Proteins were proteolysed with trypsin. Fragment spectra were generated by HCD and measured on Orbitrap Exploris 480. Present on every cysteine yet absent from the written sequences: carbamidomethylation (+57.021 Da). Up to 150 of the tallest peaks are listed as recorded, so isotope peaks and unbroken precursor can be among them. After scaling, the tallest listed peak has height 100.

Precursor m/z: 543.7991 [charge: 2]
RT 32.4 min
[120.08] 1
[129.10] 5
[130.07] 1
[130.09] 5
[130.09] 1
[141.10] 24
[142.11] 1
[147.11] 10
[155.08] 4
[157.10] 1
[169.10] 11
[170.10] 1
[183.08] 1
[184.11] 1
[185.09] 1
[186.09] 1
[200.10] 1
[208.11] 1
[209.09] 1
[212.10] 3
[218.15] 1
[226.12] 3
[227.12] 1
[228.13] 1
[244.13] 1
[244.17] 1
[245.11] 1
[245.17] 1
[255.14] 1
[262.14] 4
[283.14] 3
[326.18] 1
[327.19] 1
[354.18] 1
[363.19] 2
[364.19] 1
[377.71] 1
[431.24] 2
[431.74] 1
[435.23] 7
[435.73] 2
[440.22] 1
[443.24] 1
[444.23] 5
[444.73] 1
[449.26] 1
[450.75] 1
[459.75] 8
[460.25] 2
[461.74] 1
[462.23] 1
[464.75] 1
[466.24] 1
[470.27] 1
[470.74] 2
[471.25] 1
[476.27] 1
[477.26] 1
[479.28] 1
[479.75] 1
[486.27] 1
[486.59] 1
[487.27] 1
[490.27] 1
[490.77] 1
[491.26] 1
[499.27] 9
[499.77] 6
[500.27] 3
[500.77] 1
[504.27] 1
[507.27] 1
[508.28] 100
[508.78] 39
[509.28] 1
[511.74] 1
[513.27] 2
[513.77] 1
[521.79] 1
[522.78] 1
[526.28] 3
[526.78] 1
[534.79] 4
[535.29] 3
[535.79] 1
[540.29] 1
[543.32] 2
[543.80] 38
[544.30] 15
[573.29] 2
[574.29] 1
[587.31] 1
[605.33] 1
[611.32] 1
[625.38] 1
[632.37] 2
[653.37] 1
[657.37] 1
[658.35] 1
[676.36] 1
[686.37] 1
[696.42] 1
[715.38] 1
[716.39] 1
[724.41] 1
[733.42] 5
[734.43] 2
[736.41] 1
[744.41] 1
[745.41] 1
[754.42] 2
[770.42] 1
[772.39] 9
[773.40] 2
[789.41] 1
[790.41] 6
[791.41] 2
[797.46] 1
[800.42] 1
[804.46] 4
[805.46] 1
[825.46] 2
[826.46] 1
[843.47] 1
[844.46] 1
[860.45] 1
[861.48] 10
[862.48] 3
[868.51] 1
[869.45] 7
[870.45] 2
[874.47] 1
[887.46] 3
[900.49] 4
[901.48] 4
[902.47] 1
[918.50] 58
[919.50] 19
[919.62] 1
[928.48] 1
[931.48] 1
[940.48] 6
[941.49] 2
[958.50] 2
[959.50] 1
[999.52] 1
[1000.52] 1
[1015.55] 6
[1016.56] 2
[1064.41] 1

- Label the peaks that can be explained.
  147.11 y1 +K | 262.14 y2 +D | 363.19 y3 +T | 476.27 y4 +L | 632.37 y5 +R | 733.42 y6 +T | 804.46 y7 +A | 861.48 y8 +G | 431.24 y8^2 | 918.50 y9 +G | 459.75 y9^2 | 1015.55 y10 +P | 508.28 y10^2 | 169.10 b2 +AP | 226.12 b3 +G | 283.14 b4 +G | 354.18 b5 +A | 611.32 b7 +TR | 724.41 b8 +L | 825.46 b9 +T | 940.48 b10 +D | 470.74 b10^2 | 129.10 y1-18 | 130.09 y1-17 | 244.13 y2-18 | 245.11 y2-17 | 716.39 y6-17 | 843.47 y8-18 | 900.49 y9-18 | 901.48 y9-17 | 450.75 y9-18^2 | 499.27 y10-18^2 | 208.11 b3-18 | 461.74 b10-18^2 | 462.23 b10-17^2 | 141.10 a2 | 255.14 a4 | 326.18 a5 | 696.42 a8 | 797.46 a9 | 534.79 parent-18^2 | 543.80 parent^2 | 155.08 int PG | 186.09 int GGA | 212.10 int PGG | 486.27 int RLTD | 540.29 int PGGATR | 142.11 a2 13C | 170.10 b2 13C | 227.12 b3 13C | 364.19 y3 13C | 431.74 y8^2 13C | 460.25 y9^2 13C | 471.25 b10^2 13C | 487.27 int RLTD 13C | 499.77 y10-18^2 13C | 508.78 y10^2 13C | 509.28 y10^2 13C2 | 535.29 parent-18^2 13C | 544.30 parent^2 13C | 734.43 y6 13C | 805.46 y7 13C | 826.46 b9 13C | 862.48 y8 13C | 902.47 y9-17 13C | 919.50 y9 13C | 941.49 b10 13C | 1016.56 y10 13C

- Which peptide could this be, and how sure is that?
  - APGGATRLTDK (confidence 99%)